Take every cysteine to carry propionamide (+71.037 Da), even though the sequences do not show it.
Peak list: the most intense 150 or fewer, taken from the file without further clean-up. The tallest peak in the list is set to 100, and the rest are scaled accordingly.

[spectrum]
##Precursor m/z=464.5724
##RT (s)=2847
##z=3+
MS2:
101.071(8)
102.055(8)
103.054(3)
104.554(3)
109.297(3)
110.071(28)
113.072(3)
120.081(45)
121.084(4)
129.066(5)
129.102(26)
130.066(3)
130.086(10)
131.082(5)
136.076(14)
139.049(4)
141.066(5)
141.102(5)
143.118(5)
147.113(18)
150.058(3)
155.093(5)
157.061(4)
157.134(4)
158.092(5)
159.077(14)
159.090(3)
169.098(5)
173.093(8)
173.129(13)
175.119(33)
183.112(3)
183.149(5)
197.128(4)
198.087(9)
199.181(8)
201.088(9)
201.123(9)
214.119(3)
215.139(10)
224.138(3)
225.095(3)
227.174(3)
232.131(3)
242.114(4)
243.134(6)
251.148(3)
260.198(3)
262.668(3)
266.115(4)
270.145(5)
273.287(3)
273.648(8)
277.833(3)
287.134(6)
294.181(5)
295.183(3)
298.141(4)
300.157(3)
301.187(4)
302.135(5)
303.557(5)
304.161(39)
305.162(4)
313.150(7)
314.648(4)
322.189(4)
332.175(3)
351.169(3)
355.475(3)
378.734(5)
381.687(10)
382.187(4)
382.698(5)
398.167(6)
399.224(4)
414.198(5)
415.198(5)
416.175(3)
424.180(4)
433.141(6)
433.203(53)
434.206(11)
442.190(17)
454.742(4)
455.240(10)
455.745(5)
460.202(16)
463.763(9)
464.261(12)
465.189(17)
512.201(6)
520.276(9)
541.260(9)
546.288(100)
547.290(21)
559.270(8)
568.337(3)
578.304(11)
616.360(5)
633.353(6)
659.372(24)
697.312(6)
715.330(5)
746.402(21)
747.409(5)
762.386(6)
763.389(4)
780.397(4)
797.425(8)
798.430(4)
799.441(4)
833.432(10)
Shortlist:
* TGTAEVSSILEER (prob. 99%)
PTMs: none
Theoretical neutral mass: 1390.6940 Da
Bond coverage: 9 of 12
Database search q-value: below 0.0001
Protein match: ATP synthase F(1) complex subunit alpha, mitochondrial (ATP5F1A, P19483)
Protein's organism: Bos taurus
Observed mass: 1390.695 Da
Order not shown by the fragments: T1-G2, T3-E5
Peak identities:
102.055  E immonium
131.082  a(2)
141.066  b(2)-18
158.092  y(1)-17
159.077  b(2)
173.093  int. TA
173.129  int. SI-28
175.119  y(1)
183.112  int. SI-18
199.181  int. IL-28
201.088  int. AE
201.123  int. SI
215.139  int. LE-28
227.174  int. IL
232.131  a(3)
242.114  b(3)-18
243.134  int. LE
273.648  y(4)^2+
287.134  y(2)-17
300.157  int. AEV
302.135  int. TAE
304.161  y(2)
305.162  y(2) 13C
313.150  b(4)-18
416.175  y(3)-17
433.203  y(3)
434.206  y(3) 13C
442.190  b(5)-18
460.202  b(5)
541.260  b(6)-18
546.288  y(4)
547.290  y(4) 13C
559.270  b(6)
659.372  y(5)
715.330  b(8)-18
746.402  y(6)
747.409  y(6) 13C
833.432  y(7)

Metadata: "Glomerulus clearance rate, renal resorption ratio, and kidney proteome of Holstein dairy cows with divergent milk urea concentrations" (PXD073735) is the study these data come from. Species of origin: Bos taurus. The sample: strain: German Holstein; material: kidney cortex and medulla; medium: total mixed ration, 15% crude protein. Digestion of the proteins employed trypsin. MS instrument: Q Exactive HF.